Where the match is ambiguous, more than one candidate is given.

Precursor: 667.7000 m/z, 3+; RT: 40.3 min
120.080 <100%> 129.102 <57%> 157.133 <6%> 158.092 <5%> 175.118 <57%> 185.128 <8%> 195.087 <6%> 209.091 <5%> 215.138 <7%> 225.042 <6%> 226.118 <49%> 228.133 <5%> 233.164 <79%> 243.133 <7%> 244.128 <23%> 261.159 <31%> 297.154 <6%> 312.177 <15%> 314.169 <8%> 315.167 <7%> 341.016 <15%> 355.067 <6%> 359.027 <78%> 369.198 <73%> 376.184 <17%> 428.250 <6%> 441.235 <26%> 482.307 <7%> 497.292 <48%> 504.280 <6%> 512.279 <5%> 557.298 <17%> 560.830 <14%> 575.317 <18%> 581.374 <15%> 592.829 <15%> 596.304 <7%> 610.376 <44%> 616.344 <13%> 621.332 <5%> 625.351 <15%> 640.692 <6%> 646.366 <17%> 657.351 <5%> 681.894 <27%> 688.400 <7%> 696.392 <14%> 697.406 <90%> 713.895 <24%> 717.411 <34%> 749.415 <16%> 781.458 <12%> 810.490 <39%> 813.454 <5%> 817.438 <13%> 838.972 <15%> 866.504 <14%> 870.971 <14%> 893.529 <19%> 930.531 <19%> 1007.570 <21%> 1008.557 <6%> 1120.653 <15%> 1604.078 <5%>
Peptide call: FLDKALELNM(ox)LSLKGHR (confident, 99%)
Mods: oxidation on M10
Mass error: -4.8 ppm
Share of listed intensity explained: 74%
Backbone bonds with an ion: 14 of 16
Source protein: Phosphoserine aminotransferase (PSAT1, Q9Y617)
Neutral mass: 2000.078 Da
Explained peaks:
175.118	y1
312.177	y2
369.198	y3
497.292	y4
610.376	y5
697.406	y6
810.490	y7
592.829	y10++
657.351	y11++
713.895	y12++
749.415	y13++
813.454	y14++
870.971	y15++
261.159	b2
376.184	b3
504.280	b4
575.317	b5
688.400	b6
817.438	b7
930.531	b8
596.304	b10++
158.092	y1-NH3
893.529	y8-CH4SO
1007.570	y9-CH4SO
1120.653	y10-CH4SO
560.830	y10-CH4SO++
625.351	y11-CH4SO++
681.894	y12-CH4SO++
717.411	y13-CH4SO++
781.458	y14-CH4SO++
838.972	y15-CH4SO++
244.128	b4-NH3++
233.164	a2
646.366	p-CH4SO+++
157.133	int(AL-CO)
185.128	int(AL)
195.087	int(GH)
215.138	int(LE-CO)
228.133	int(LN)
243.133	int(LE)
314.169	int(ALE)
315.167	int(DKA)
428.250	int(LDKA)
120.080	imm(F)

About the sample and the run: The sample was sourced from Homo sapiens. Cleavage enzyme: trypsin. Fragmentation used: HCD.